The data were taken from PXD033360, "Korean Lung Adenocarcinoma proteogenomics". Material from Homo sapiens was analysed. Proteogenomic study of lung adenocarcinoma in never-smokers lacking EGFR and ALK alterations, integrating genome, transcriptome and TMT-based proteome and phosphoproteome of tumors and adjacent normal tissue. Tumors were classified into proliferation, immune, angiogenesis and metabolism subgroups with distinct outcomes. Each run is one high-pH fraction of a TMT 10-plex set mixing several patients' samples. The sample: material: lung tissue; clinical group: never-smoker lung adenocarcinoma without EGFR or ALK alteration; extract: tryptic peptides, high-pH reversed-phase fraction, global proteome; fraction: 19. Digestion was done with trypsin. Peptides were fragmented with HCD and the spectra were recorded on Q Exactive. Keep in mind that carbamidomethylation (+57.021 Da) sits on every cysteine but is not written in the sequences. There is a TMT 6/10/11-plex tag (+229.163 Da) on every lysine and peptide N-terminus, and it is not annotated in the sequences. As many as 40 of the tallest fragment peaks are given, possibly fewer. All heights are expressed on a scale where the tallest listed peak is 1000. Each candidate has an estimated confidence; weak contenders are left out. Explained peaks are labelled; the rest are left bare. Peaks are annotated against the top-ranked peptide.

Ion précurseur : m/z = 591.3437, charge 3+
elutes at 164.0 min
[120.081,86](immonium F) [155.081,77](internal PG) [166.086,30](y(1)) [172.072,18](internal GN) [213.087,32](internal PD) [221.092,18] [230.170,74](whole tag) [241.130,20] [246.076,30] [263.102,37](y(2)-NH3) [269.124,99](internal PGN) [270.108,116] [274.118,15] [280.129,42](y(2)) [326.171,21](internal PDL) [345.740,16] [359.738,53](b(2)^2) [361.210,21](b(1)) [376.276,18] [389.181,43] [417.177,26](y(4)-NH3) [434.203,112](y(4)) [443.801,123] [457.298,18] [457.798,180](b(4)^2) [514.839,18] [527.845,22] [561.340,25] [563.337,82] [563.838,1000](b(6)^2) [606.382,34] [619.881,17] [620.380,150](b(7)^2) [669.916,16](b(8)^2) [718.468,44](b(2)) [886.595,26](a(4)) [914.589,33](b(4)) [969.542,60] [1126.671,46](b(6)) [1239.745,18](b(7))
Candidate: MKPVPDLVPGNF
Confidence: 99%
Modifications: only the fixed ones | Elemental formula: C77[13C]8H136N16[15N]2O20S | Monoisotopic mass: 1771.0108 Da | Mass error: -0.9 ppm | Bonds covered: 8 of 11 | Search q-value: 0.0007 | From protein: Fibrinogen alpha chain (FGA, P02671) | Position in protein: 226-237 | Protein's organism: Homo sapiens | Measured neutral mass: 1771.009 Da | Specificity: one end was not made by the enzyme | Order taken from the database: P3-V4, P5-D6, P9-G10